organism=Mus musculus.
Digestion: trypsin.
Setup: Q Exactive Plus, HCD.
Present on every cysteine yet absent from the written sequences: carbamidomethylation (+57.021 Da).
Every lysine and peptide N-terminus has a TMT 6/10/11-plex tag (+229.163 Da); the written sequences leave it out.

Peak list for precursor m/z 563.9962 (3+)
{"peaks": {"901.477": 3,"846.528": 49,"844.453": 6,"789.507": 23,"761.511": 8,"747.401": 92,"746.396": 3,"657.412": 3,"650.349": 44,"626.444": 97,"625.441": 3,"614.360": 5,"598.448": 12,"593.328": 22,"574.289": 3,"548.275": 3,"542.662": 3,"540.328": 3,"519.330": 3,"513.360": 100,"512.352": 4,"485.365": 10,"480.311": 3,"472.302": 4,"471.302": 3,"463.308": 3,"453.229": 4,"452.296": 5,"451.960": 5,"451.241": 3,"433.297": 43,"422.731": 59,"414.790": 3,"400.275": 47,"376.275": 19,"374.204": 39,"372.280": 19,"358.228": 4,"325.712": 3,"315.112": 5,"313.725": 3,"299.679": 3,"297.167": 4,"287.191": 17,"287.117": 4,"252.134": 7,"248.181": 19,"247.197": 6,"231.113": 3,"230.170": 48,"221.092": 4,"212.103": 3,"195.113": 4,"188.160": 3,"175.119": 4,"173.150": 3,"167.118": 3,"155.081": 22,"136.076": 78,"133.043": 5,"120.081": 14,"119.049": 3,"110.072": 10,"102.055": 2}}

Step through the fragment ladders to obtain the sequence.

The precursor has m/z 563.9962 and charge 3+, which gives a neutral mass of 1688.967 Da.

y ions in order from the C-terminus, measured from water plus a proton (19.018):
y1 376.275: +357.257 = K(+229.16)
y2 433.297: +57.022 = G
y3 593.328: +160.031 = C(+57.02)
y4 650.349: +57.021 = G
y5 747.401: +97.052 = P
y6 844.453: +97.052 = P
y7 901.477: +57.024 = G
MH+ - last y ion: 788.50 = a gap, left open

b ladder, starting at 1.007 for a proton, read from the N-terminus:
b1 287.191: +286.184 = G with the terminal +229.16
b2 400.275: +113.084 = L/I
b3 513.360: +113.085 = L/I
b4 626.444: +113.084 = L/I
b5 789.507: +163.063 = Y
b6 846.528: +57.021 = G

The matching sequence is GILLYGPPGCGK, which has a calculated mass of 1688.969 Da. The mass differences alone cannot distinguish L from I.

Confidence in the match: 0.99
Fragment assignments: Imm-C(cam) at 133.043, Imm-Y at 136.076, int(GP) at 155.081, int(PP-CO) at 167.118, int(PP) at 195.113, int(YG) at 221.092, intact tag at 230.170, int(GPP) at 252.134, b1 at 287.191, y3 2+ at 297.167, int(PGC) at 315.112, a2 at 372.280, y5 2+ at 374.204, y1 at 376.275, b2 at 400.275, y6 2+ at 422.731, y2 at 433.297, y7 2+ at 451.241, a3 at 485.365, b3 at 513.360, y3 at 593.328, a4 at 598.448, b4 at 626.444, y4 at 650.349, y5 at 747.401, a5 at 761.511, b5 at 789.507, y6 at 844.453, b6 at 846.528, y7 at 901.477